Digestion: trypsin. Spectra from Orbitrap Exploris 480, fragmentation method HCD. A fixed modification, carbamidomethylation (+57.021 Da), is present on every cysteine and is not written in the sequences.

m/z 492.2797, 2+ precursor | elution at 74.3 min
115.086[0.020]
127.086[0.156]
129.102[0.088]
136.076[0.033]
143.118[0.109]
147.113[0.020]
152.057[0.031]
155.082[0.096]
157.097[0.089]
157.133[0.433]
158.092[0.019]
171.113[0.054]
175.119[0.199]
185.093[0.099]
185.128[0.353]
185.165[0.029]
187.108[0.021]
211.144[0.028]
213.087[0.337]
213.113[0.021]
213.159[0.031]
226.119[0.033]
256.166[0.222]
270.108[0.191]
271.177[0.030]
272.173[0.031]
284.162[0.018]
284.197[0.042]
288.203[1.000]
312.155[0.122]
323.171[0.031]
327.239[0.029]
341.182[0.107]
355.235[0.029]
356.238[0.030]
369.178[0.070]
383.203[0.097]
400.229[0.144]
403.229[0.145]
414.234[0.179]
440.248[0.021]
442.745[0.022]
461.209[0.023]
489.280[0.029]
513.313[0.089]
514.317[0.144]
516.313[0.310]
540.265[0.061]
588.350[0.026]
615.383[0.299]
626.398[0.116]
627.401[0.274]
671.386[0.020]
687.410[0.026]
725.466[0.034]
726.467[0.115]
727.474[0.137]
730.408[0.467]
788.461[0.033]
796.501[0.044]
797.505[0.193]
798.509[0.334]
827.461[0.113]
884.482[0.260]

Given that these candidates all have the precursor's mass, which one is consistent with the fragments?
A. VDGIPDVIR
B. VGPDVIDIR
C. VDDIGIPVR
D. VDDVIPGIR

Answer: B
Number of matched b and y ions: 4 for A, 12 for B, 4 for C and 4 for D.

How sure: 99%
Annotation:
| m/z | ion |
|---|---|
| 127.086 | internal GP-CO |
| 129.102 | a2 |
| 155.082 | internal GP |
| 157.097 | b2 |
| 158.092 | y1-NH3 |
| 175.119 | y1 |
| 185.093 | internal PD-CO |
| 185.165 | internal VI-CO |
| 213.087 | internal PD |
| 213.159 | internal VI |
| 270.108 | internal GPD |
| 271.177 | y2-NH3 |
| 288.203 | y2 |
| 312.155 | internal PDV |
| 341.182 | a4 |
| 369.178 | b4 |
| 403.229 | y3 |
| 414.234 | y7++ |
| 442.745 | y8++ |
| 516.313 | y4 |
| 540.265 | internal PDVID |
| 615.383 | y5 |
| 730.408 | y6 |
| 827.461 | y7 |
| 884.482 | y8 |